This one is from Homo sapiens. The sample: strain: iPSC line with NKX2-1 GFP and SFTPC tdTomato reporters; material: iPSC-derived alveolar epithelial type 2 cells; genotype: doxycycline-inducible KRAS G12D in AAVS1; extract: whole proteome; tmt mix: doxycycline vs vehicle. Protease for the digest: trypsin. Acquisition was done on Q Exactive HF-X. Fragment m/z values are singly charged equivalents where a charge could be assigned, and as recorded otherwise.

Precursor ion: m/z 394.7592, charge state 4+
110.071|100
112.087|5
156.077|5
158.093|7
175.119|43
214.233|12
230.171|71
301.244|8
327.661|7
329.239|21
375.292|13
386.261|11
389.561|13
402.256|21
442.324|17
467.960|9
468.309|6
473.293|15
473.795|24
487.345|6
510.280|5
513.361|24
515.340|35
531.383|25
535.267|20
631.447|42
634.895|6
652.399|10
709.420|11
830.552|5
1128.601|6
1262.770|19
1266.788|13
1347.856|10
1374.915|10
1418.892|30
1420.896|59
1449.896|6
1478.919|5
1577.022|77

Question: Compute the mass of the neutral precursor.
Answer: 1575.008 Da, calculated as (m/z − 1.00728) × 4.

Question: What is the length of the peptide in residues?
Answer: Its length is 8 residues.

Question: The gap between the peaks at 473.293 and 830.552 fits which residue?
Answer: Subtraction gives 357.259, which matches the residue mass of lysine (K) with a TMT 6/10/11-plex tag (357.258).

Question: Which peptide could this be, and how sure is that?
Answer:
#1 (+229.16)-VSGK(+229.16)DVK(+229.16)R (firm, 99%)

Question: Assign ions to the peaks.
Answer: 112.087 immonium R-17 | 158.093 y1-17 | 175.119 y1 | 230.171 whole tag | 301.244 a1 | 329.239 b1 | 473.293 b3 | 631.447 y3 | 830.552 b4

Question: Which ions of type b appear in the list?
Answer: b1, b3 and b4.

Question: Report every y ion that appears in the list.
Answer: y1 and y3.

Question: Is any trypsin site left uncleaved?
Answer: 2; cleavage was missed after K4 and K7.

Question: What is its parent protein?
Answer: Histone-lysine N-methyltransferase NSD3 (NSD3, Q9BZ95), residues 757 to 764.